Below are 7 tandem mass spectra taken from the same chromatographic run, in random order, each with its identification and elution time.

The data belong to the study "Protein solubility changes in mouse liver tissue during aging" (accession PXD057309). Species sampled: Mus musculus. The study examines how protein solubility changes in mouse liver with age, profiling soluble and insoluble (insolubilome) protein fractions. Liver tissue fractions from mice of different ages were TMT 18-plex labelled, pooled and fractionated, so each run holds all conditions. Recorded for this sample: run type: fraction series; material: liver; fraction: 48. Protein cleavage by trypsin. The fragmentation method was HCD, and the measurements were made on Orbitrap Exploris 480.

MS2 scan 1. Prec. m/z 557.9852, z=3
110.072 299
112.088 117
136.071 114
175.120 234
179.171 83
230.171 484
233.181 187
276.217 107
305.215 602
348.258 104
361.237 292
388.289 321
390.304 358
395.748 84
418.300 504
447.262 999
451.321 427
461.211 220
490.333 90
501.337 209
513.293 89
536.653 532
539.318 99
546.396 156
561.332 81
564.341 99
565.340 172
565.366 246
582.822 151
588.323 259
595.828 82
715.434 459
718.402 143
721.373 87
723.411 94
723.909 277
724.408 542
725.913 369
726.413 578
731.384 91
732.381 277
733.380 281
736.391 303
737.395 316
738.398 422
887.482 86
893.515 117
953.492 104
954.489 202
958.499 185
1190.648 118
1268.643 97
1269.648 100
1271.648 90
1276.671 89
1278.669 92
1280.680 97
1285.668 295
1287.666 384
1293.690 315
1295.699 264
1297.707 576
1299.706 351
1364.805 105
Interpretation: [TMTpro]-LM[Oxidation]VDGDRNK[TMTpro]
ID confidence: 0.99
Other candidates: none
Fragment ions:
110.072 299 n/a
112.088 117 R-NH3 immonium
136.071 114 n/a
175.120 234 n/a
179.171 83 n/a
230.171 484 n/a
233.181 187 n/a
276.217 107 n/a
305.215 602 cleaved tag
348.258 104 n/a
361.237 292 y3++
388.289 321 n/a
390.304 358 a1
395.748 84 n/a
418.300 504 b1
447.262 999 y5++
451.321 427 y1
461.211 220 n/a
490.333 90 n/a
501.337 209 b2-CH4SO
513.293 89 n/a
536.653 532 precursor-CH4SO+++
539.318 99 n/a
546.396 156 n/a
561.332 81 n/a
564.341 99 n/a
565.340 172 b2
565.366 246 y2
582.822 151 n/a
588.323 259 n/a
595.828 82 n/a
715.434 459 b4-CH4SO
718.402 143 n/a
721.373 87 n/a
723.411 94 n/a
723.909 277 n/a
724.408 542 n/a
725.913 369 n/a
726.413 578 n/a
731.384 91 n/a
732.381 277 n/a
733.380 281 n/a
736.391 303 n/a
737.395 316 n/a
738.398 422 n/a
887.482 86 b6-CH4SO
893.515 117 y5
953.492 104 n/a
954.489 202 n/a
958.499 185 n/a
1190.648 118 y8-CH4SO
1268.643 97 n/a
1269.648 100 n/a
1271.648 90 n/a
1276.671 89 n/a
1278.669 92 n/a
1280.680 97 n/a
1285.668 295 n/a
1287.666 384 n/a
1293.690 315 n/a
1295.699 264 n/a
1297.707 576 n/a
1299.706 351 n/a
1364.805 105 n/a
Recorded at 19.0 min

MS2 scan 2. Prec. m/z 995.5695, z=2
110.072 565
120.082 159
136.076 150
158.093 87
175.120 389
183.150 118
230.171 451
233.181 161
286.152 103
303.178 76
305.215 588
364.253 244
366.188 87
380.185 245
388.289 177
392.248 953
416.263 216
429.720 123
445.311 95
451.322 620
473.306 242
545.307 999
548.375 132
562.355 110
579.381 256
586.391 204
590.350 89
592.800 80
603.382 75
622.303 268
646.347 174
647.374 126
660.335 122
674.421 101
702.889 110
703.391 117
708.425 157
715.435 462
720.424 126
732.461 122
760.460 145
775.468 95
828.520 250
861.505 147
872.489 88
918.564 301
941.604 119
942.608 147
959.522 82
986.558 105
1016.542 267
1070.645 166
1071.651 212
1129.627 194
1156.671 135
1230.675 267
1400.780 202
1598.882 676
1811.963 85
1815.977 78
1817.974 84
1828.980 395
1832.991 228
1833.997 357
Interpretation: [TMTpro]-SPTGLTLGSLVDEIQR
ID confidence: 0.99
Other candidates: none
Fragment ions:
110.072 565 n/a
120.082 159 n/a
136.076 150 n/a
158.093 87 y1-NH3
175.120 389 y1
183.150 118 n/a
230.171 451 n/a
233.181 161 n/a
286.152 103 y2-NH3
303.178 76 y2
305.215 588 cleaved tag
364.253 244 a1
366.188 87 n/a
380.185 245 n/a
388.289 177 n/a
392.248 953 b1
416.263 216 y3
429.720 123 n/a
445.311 95 n/a
451.322 620 n/a
473.306 242 n/a
545.307 999 y4
548.375 132 n/a
562.355 110 a3
579.381 256 n/a
586.391 204 n/a
590.350 89 b3
592.800 80 n/a
603.382 75 n/a
622.303 268 n/a
646.347 174 n/a
647.374 126 b4
660.335 122 y5
674.421 101 n/a
702.889 110 n/a
703.391 117 n/a
708.425 157 n/a
715.435 462 n/a
720.424 126 n/a
732.461 122 a5
760.460 145 b5
775.468 95 n/a
828.520 250 n/a
861.505 147 b6
872.489 88 y7
918.564 301 n/a
941.604 119 n/a
942.608 147 n/a
959.522 82 y8
986.558 105 precursor-H2O++
1016.542 267 y9
1070.645 166 n/a
1071.651 212 n/a
1129.627 194 y10
1156.671 135 n/a
1230.675 267 y11
1400.780 202 y13
1598.882 676 y15
1811.963 85 n/a
1815.977 78 n/a
1817.974 84 n/a
1828.980 395 n/a
1832.991 228 n/a
1833.997 357 n/a
Recorded at 81.9 min

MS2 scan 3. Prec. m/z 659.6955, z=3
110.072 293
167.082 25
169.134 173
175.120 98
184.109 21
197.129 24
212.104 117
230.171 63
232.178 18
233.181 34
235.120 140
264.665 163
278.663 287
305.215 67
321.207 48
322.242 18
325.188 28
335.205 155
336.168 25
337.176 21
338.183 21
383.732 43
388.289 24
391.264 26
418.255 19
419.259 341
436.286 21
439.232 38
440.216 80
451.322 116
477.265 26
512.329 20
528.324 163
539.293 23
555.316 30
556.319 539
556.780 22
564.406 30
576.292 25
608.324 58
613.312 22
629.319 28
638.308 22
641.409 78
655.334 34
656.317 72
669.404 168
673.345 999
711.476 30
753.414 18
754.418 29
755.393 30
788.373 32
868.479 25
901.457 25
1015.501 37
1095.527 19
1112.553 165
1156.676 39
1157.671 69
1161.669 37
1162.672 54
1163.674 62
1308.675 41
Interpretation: [TMTpro]-NHLPVPNLDPHTYR
ID confidence: 0.99
Other candidates: none
Fragment ions:
110.072 293 H immonium
167.082 25 n/a
169.134 173 internal PV-CO
175.120 98 y1
184.109 21 internal PN-CO
197.129 24 internal PV
212.104 117 internal PN
230.171 63 n/a
232.178 18 n/a
233.181 34 n/a
235.120 140 internal PH
264.665 163 n/a
278.663 287 b2++
305.215 67 cleaved tag
321.207 48 n/a
322.242 18 n/a
325.188 28 internal PNL
335.205 155 b3++
336.168 25 internal PHT
337.176 21 y5++
338.183 21 y2
383.732 43 b4++
388.289 24 n/a
391.264 26 a1
418.255 19 n/a
419.259 341 b1
436.286 21 n/a
439.232 38 y3
440.216 80 internal PNLD
451.322 116 n/a
477.265 26 n/a
512.329 20 n/a
528.324 163 a2
539.293 23 b2-NH3
555.316 30 n/a
556.319 539 b2
556.780 22 y9++
564.406 30 n/a
576.292 25 y4
608.324 58 n/a
613.312 22 n/a
629.319 28 n/a
638.308 22 n/a
641.409 78 a3
655.334 34 y5-H2O
656.317 72 y5-NH3
669.404 168 b3
673.345 999 y5
711.476 30 n/a
753.414 18 n/a
754.418 29 n/a
755.393 30 n/a
788.373 32 y6
868.479 25 n/a
901.457 25 y7
1015.501 37 y8
1095.527 19 y9-NH3
1112.553 165 y9
1156.676 39 n/a
1157.671 69 n/a
1161.669 37 n/a
1162.672 54 n/a
1163.674 62 n/a
1308.675 41 y11
Recorded at 31.6 min

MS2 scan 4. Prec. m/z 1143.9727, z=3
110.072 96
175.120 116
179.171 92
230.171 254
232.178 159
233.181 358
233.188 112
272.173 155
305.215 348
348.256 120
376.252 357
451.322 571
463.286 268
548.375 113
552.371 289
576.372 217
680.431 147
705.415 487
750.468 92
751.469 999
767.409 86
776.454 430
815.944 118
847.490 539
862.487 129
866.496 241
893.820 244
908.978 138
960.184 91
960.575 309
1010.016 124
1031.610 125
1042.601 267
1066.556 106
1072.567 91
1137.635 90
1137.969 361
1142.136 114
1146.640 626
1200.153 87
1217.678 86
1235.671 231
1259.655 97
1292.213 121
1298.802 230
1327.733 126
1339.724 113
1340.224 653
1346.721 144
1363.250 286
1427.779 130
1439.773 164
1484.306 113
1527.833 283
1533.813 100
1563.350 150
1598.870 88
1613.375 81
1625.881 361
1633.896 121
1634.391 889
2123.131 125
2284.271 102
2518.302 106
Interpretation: [TMTpro]-ASLEAAIADAEQRGEMAIK[TMTpro]DAQTK[TMTpro]
ID confidence: 0.99
Other candidates: none
Fragment ions:
110.072 96 n/a
175.120 116 n/a
179.171 92 n/a
230.171 254 n/a
232.178 159 n/a
233.181 358 n/a
233.188 112 n/a
272.173 155 n/a
305.215 348 cleaved tag
348.256 120 a1
376.252 357 b1
451.322 571 y1
463.286 268 b2
548.375 113 a3
552.371 289 y2
576.372 217 b3
680.431 147 y3
705.415 487 b4
750.468 92 n/a
751.469 999 y4
767.409 86 n/a
776.454 430 b5
815.944 118 b13++
847.490 539 b6
862.487 129 n/a
866.496 241 y5
893.820 244 n/a
908.978 138 b15++
960.184 91 n/a
960.575 309 b7
1010.016 124 b17++
1031.610 125 b8
1042.601 267 y13++
1066.556 106 b18++
1072.567 91 n/a
1137.635 90 n/a
1137.969 361 precursor-H2O+++
1142.136 114 n/a
1146.640 626 b9
1200.153 87 y16++
1217.678 86 b10
1235.671 231 y17++
1259.655 97 n/a
1292.213 121 y18++
1298.802 230 y6
1327.733 126 y19++
1339.724 113 n/a
1340.224 653 b20++
1346.721 144 b11
1363.250 286 y20++
1427.779 130 y21++
1439.773 164 b22++
1484.306 113 y22++
1527.833 283 y23++
1533.813 100 n/a
1563.350 150 n/a
1598.870 88 n/a
1613.375 81 n/a
1625.881 361 n/a
1633.896 121 n/a
1634.391 889 n/a
2123.131 125 n/a
2284.271 102 y15
2518.302 106 n/a
Recorded at 81.9 min

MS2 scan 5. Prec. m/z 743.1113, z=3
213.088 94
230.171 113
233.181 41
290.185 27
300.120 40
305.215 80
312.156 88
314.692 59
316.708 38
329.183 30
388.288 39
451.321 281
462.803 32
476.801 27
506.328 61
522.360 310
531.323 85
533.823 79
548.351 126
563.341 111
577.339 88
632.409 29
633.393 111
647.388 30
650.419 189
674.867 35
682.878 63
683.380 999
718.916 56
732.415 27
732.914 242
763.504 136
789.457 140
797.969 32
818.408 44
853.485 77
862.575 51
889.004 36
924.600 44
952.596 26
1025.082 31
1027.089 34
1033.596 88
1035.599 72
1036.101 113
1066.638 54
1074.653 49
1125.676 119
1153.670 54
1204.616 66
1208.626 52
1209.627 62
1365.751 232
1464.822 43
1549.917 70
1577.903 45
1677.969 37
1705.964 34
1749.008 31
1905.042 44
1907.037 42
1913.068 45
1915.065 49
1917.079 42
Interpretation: [TMTpro]-SRPPPINSPDVLQAK[TMTpro]
ID confidence: 0.99
Other candidates: none
Fragment ions:
213.088 94 internal PD
230.171 113 n/a
233.181 41 n/a
290.185 27 n/a
300.120 40 internal SPD
305.215 80 cleaved tag
312.156 88 internal PDV
314.692 59 b3-NH3++
316.708 38 n/a
329.183 30 n/a
388.288 39 n/a
451.321 281 y1
462.803 32 n/a
476.801 27 b6++
506.328 61 n/a
522.360 310 y2
531.323 85 b2-NH3
533.823 79 b7++
548.351 126 b2
563.341 111 n/a
577.339 88 b8++
632.409 29 y3-H2O
633.393 111 y3-NH3
647.388 30 n/a
650.419 189 y3
674.867 35 b10-NH3++
682.878 63 n/a
683.380 999 b10++
718.916 56 n/a
732.415 27 n/a
732.914 242 b11++
763.504 136 y4
789.457 140 b12++
797.969 32 n/a
818.408 44 n/a
853.485 77 b13++
862.575 51 y5
889.004 36 b14++
924.600 44 a6
952.596 26 b6
1025.082 31 n/a
1027.089 34 n/a
1033.596 88 n/a
1035.599 72 n/a
1036.101 113 n/a
1066.638 54 b7
1074.653 49 y7
1125.676 119 a8
1153.670 54 b8
1204.616 66 n/a
1208.626 52 n/a
1209.627 62 n/a
1365.751 232 b10
1464.822 43 b11
1549.917 70 a12
1577.903 45 b12
1677.969 37 a13
1705.964 34 b13
1749.008 31 n/a
1905.042 44 n/a
1907.037 42 n/a
1913.068 45 n/a
1915.065 49 n/a
1917.079 42 n/a
Recorded at 35.7 min

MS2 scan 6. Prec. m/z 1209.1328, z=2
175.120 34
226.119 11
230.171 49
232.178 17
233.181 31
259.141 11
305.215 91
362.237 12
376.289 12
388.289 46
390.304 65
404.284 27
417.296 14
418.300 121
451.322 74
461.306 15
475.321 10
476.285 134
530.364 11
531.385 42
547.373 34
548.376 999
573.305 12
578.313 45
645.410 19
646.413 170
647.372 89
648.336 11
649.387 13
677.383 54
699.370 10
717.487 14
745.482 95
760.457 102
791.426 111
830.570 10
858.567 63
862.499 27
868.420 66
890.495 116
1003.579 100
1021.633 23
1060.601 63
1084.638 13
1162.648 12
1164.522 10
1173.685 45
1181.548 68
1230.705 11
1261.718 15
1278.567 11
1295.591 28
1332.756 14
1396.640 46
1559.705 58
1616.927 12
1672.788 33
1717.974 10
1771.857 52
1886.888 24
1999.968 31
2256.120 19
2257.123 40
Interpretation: [TMTpro]-IIDVIYTNPSEGYGDSLTR
ID confidence: 0.99
Other candidates: none
Fragment ions:
175.120 34 y1
226.119 11 n/a
230.171 49 n/a
232.178 17 n/a
233.181 31 n/a
259.141 11 y2-NH3
305.215 91 cleaved tag
362.237 12 n/a
376.289 12 n/a
388.289 46 n/a
390.304 65 a1
404.284 27 n/a
417.296 14 n/a
418.300 121 b1
451.322 74 n/a
461.306 15 n/a
475.321 10 n/a
476.285 134 y4
530.364 11 n/a
531.385 42 b2
547.373 34 n/a
548.376 999 n/a
573.305 12 y5-H2O
578.313 45 n/a
645.410 19 n/a
646.413 170 b3
647.372 89 n/a
648.336 11 y6
649.387 13 n/a
677.383 54 n/a
699.370 10 n/a
717.487 14 a4
745.482 95 b4
760.457 102 n/a
791.426 111 n/a
830.570 10 a5
858.567 63 b5
862.499 27 n/a
868.420 66 y8
890.495 116 n/a
1003.579 100 n/a
1021.633 23 b6
1060.601 63 n/a
1084.638 13 n/a
1162.648 12 n/a
1164.522 10 y11-NH3
1173.685 45 n/a
1181.548 68 y11
1230.705 11 n/a
1261.718 15 n/a
1278.567 11 y12-NH3
1295.591 28 y12
1332.756 14 n/a
1396.640 46 y13
1559.705 58 y14
1616.927 12 n/a
1672.788 33 y15
1717.974 10 n/a
1771.857 52 y16
1886.888 24 y17
1999.968 31 y18
2256.120 19 n/a
2257.123 40 n/a
Recorded at 71.3 min

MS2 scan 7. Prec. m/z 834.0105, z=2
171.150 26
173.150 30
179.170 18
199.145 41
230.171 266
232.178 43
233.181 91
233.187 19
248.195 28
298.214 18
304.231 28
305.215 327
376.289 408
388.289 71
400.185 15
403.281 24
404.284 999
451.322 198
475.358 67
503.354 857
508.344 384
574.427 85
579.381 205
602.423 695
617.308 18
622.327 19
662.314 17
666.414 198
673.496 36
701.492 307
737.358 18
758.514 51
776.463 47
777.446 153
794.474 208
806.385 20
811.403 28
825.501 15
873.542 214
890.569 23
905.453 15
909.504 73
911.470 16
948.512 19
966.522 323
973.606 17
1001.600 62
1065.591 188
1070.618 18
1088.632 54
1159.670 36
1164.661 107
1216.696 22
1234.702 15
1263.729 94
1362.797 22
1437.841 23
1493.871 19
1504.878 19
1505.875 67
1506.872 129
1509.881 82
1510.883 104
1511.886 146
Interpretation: [TMTpro]-VVVVGDQSAGK[TMTpro]
ID confidence: 0.99
Other candidates: none
Fragment ions:
171.150 26 internal VV-CO
173.150 30 n/a
179.170 18 n/a
199.145 41 internal VV
230.171 266 n/a
232.178 43 n/a
233.181 91 n/a
233.187 19 n/a
248.195 28 n/a
298.214 18 internal VVV
304.231 28 n/a
305.215 327 cleaved tag
376.289 408 a1
388.289 71 n/a
400.185 15 internal VGDQ
403.281 24 n/a
404.284 999 b1
451.322 198 y1
475.358 67 a2
503.354 857 b2
508.344 384 y2
574.427 85 a3
579.381 205 y3
602.423 695 b3
617.308 18 n/a
622.327 19 n/a
662.314 17 n/a
666.414 198 y4
673.496 36 a4
701.492 307 b4
737.358 18 n/a
758.514 51 b5
776.463 47 y5-H2O
777.446 153 y5-NH3
794.474 208 y5
806.385 20 n/a
811.403 28 n/a
825.501 15 precursor-NH3++
873.542 214 b6
890.569 23 n/a
905.453 15 n/a
909.504 73 y6
911.470 16 n/a
948.512 19 y7-H2O
966.522 323 y7
973.606 17 a7
1001.600 62 b7
1065.591 188 y8
1070.618 18 b8-H2O
1088.632 54 b8
1159.670 36 b9
1164.661 107 y9
1216.696 22 b10
1234.702 15 n/a
1263.729 94 y10
1362.797 22 n/a
1437.841 23 n/a
1493.871 19 n/a
1504.878 19 n/a
1505.875 67 n/a
1506.872 129 n/a
1509.881 82 n/a
1510.883 104 n/a
1511.886 146 n/a
Recorded at 28.8 min